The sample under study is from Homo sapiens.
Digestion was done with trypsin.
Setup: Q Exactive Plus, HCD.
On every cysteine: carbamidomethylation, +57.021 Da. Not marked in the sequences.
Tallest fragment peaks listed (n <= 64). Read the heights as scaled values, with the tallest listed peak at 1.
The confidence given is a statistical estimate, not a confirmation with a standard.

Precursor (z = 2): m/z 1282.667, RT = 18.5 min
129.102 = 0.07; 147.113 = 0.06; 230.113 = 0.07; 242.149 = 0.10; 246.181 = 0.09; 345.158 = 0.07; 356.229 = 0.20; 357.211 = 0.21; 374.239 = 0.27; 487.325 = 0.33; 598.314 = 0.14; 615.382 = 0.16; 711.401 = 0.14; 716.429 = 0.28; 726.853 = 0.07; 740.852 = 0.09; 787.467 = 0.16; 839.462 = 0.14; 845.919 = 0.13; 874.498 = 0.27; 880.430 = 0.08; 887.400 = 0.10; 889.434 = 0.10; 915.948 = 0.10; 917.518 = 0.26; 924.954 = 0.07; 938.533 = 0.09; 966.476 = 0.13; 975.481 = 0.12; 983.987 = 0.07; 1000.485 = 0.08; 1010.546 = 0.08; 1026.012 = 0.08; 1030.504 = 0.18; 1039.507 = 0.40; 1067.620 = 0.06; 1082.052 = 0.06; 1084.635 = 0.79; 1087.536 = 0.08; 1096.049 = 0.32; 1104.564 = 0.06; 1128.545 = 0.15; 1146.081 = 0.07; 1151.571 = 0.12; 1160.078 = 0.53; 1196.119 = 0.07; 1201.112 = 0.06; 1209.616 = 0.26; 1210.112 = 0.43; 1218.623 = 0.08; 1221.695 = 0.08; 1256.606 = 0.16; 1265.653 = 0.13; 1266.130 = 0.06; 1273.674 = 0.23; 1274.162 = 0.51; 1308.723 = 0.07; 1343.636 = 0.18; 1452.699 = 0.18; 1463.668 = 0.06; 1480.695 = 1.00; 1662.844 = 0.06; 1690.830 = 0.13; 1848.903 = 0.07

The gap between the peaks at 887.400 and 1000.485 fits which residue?
Difference 113.085, in line with leucine or isoleucine (L/I) (residue mass 113.084).

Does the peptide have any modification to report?
No modifications to list.

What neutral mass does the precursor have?
First m/z − 1.00728, then × 2: 2563.319 Da.

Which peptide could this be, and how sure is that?
1. ALCAEADRLQQSHPLSATQIQVK (prob. 99%)

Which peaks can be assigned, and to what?
* 129.102 = y1-H2O
* 147.113 = y1
* 230.113 = internal TQ
* 242.149 = internal LQ
* 246.181 = y2
* 345.158 = b3
* 356.229 = y3-H2O
* 357.211 = y3-NH3
* 374.239 = y3
* 487.325 = y4
* 615.382 = y5
* 716.429 = y6
* 740.852 = b13^2
* 787.467 = y7
* 839.462 = y15^2
* 845.919 = b15^2
* 874.498 = y8
* 880.430 = b16-H2O^2
* 887.400 = b8
* 889.434 = b16^2
* 915.948 = b17-H2O^2
* 917.518 = y16^2
* 924.954 = b17^2
* 966.476 = b18-H2O^2
* 975.481 = b18^2
* 1000.485 = b9
* 1010.546 = y18^2
* 1030.504 = b19-H2O^2
* 1039.507 = b19^2
* 1084.635 = y10
* 1087.536 = b20-NH3^2
* 1096.049 = b20^2
* 1128.545 = b10
* 1151.571 = b21-NH3^2
* 1160.078 = b21^2
* 1209.616 = b22^2
* 1210.112 = b22^2 iso1
* 1221.695 = y11
* 1256.606 = b11
* 1274.162 = p-NH3^2
* 1308.723 = y12
* 1343.636 = b12
* 1452.699 = a13
* 1463.668 = b13-NH3
* 1480.695 = b13
* 1662.844 = a15
* 1690.830 = b15
* 1848.903 = b17